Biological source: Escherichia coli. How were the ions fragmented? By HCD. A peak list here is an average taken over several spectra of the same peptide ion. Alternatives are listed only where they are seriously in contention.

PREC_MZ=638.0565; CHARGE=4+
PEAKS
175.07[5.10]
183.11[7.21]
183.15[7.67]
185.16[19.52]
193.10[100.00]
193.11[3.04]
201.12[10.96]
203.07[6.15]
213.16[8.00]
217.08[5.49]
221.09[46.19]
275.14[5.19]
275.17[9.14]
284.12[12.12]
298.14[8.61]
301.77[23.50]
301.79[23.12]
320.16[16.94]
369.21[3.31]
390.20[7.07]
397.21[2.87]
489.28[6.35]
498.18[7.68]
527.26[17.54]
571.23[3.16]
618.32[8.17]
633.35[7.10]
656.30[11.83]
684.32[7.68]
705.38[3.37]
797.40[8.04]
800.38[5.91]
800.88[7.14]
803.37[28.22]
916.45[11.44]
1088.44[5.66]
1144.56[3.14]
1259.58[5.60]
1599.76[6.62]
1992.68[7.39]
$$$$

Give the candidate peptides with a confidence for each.
GYVLDSVSEPDKDDLLFEHDGAK, probability 0.99

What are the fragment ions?
int DS-CO 175.07
int VL-CO 185.16
a2 193.10
y2-NH3 201.12
int DS 203.07
int VL 213.16
int SE 217.08
b2 221.09
y3 275.17
b3 320.16
y4 390.20
int DLLF 489.28
y5 527.26
int PDKDD 571.23
y6 656.30
int PDKDDL 684.32
y14++ 800.38
y14++ isotope 800.88
y7 803.37
y8 916.45
y10 1144.56
y11 1259.58
y14 1599.76